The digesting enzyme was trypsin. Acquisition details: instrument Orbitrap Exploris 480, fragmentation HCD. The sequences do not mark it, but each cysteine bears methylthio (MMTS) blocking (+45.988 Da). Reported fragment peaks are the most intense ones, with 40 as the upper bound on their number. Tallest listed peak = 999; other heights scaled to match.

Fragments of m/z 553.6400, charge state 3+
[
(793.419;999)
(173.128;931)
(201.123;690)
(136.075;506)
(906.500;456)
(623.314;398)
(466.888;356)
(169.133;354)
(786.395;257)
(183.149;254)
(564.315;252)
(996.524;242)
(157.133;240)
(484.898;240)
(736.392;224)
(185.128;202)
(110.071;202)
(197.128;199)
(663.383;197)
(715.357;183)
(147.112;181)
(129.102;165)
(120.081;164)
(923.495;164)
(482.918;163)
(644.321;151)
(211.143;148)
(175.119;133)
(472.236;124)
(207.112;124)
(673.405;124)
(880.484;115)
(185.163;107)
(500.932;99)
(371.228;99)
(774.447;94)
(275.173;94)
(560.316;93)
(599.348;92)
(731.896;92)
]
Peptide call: VPPLANAPLAATAHMGK
Est. probability: 0.90
Mass error: +0.5 ppm
Share of listed intensity explained: 26%
Bond coverage: 7 of 16
Neutral mass: 1657.898 Da
Identified fragments: imm(H) (110.07) | y1-H2O (129.10) | y1 (147.11) | a2 (169.13) | b2 (197.13) | y4 (472.24) | int(PPLANA) (564.32) | y6 (644.32) | b7 (663.38) | y7 (715.36) | y15++ (731.90) | y8 (786.40) | y10 (996.52)